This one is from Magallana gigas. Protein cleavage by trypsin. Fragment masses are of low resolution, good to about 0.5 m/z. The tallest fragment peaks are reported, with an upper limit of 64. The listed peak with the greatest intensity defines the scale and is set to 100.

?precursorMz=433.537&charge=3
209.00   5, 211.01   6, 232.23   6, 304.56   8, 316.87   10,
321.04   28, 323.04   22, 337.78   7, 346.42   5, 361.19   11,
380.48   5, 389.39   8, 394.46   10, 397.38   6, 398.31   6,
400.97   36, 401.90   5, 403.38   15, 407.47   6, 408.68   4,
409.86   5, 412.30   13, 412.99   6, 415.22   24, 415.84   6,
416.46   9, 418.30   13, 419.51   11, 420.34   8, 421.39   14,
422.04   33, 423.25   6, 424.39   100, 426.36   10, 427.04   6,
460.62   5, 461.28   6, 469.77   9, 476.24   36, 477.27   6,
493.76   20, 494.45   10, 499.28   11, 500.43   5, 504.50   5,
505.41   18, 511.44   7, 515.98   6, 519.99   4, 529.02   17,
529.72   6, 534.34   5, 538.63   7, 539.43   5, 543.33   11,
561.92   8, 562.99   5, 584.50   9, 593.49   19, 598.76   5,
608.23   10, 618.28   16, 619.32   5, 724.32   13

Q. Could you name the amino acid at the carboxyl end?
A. Arginine, symbol R.

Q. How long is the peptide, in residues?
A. Residues: 11.

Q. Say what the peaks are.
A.
232.23 y2
361.19 y3
403.38 b7-H2O++
412.30 b7++
469.77 b8++
476.24 y4
477.27 y4 13C
529.02 y9++
534.34 b9++
593.49 y10++
608.23 b5

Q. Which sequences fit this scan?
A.
- IEHVESQDEGR (prob. 99%)

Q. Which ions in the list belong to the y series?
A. y2, y3, y4, y9 and y10.

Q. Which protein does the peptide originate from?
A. OTU domain-containing protein 6B (CGI_10023911, K1RM73), residues 197 to 207.

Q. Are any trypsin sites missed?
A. None present.

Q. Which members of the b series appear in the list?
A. b5, b7, b8 and b9.